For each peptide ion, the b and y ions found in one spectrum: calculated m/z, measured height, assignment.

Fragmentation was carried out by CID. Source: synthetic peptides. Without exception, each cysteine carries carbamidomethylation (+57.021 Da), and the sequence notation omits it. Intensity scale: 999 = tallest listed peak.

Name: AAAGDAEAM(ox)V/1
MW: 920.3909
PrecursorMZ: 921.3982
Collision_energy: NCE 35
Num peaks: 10
336.159 30 y3
386.167 40 b5
457.204 60 b6
536.238 100 y5
586.247 360 b7
651.265 30 y6
657.284 470 b8
708.287 150 y7
779.324 380 y8
804.319 999 b9

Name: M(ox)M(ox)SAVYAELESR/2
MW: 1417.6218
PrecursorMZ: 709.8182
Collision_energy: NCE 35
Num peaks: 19
262.151 100 y2
295.078 180 b2
382.110 60 b3
391.194 110 y3
453.147 150 b4
504.278 280 y4
552.216 280 b5
633.320 260 y5
704.357 270 y6
786.316 70 b7
867.421 999 y7
915.359 90 b8
966.489 529 y8
1028.443 70 b9
1037.526 270 y9
1124.558 500 y10
1157.485 110 b10
1244.517 20 b11
1271.594 30 y11

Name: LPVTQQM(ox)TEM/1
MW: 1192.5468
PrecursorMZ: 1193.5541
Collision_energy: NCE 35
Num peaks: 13
380.149 20 y3
411.260 50 b4
527.184 110 y4
539.319 380 b5
655.243 400 y5
667.377 829 b6
783.301 130 y6
814.413 440 b7
884.349 619 y7
915.460 400 b8
983.417 80 y8
1044.503 999 b9
1080.470 280 y9

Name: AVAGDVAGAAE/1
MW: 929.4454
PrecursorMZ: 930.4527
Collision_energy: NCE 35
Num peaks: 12
414.198 50 b5
418.193 60 y5
513.267 130 b6
517.262 30 y6
584.304 210 b7
632.289 10 y7
641.325 180 b8
689.310 40 y8
712.362 969 b9
760.347 150 y9
783.400 999 b10
859.416 20 y10

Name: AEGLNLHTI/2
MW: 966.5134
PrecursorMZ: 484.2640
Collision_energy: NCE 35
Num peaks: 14
201.087 350 b2
233.150 150 y2
258.108 100 b3
370.208 160 y3
371.193 180 b4
384.224 30 y7++
418.717 130 b8++
448.745 100 y8++
597.336 410 y5
598.320 180 b6
710.420 60 y6
735.378 40 b7
767.441 999 y7
836.426 40 b8

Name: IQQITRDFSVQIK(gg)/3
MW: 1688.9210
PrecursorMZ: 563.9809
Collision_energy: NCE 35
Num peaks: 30
242.150 270 b2
261.156 450 y1
301.187 10 y4++
370.208 140 b3
374.240 280 y2
418.237 10 y6++
428.238 110 b7++
475.751 20 y7++
483.293 50 b4
502.298 230 y3
545.288 430 b9++
553.801 30 y8++
584.340 20 b5
594.822 120 b10++
601.367 100 y4
604.325 140 y9++
658.852 320 b11++
660.867 210 y10++
688.399 170 y5
715.394 450 b12++
724.896 999 y11++
740.441 20 b6
788.926 180 y12++
835.467 50 y6
855.468 20 b7
950.494 50 y7
1002.537 20 b8
1089.569 20 b9
1188.637 80 b10
1316.696 10 b11

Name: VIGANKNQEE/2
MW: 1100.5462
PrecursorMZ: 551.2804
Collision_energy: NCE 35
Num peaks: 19
213.160 210 b2
270.181 80 b3
277.103 40 y2
341.218 60 b4
405.162 40 y3
413.233 30 b8++
445.204 130 y8++
455.261 80 b5
477.754 589 b9++
501.746 120 y9++
519.205 350 y4
583.356 50 b6
647.299 70 y5
697.399 40 b7
761.342 240 y6
825.458 180 b8
832.380 60 y7
889.401 999 y8
954.500 140 b9

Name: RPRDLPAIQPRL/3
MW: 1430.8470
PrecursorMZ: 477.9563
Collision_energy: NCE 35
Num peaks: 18
205.635 54 b3++
254.161 89 b2
263.148 999 b4++
319.690 143 b5++
368.217 54 b6++
385.256 89 y3
397.748 89 y7++
403.735 54 b7++
454.290 36 y8++
460.277 196 b8++
513.314 89 y4
524.307 178 b9++
525.289 54 b4
626.398 54 y5
638.373 178 b5
697.436 36 y6
794.488 143 y7
907.572 232 y8

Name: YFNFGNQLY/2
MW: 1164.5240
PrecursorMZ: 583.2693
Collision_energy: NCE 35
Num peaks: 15
182.081 430 y1
295.165 70 y2
311.139 30 b2
423.224 60 y3
425.182 80 b3
537.267 60 y4
572.250 110 b4
594.288 100 y5
629.272 30 b5
741.357 140 y6
743.315 60 b6
855.400 70 y7
871.373 120 b7
984.457 999 b8
1002.468 60 y8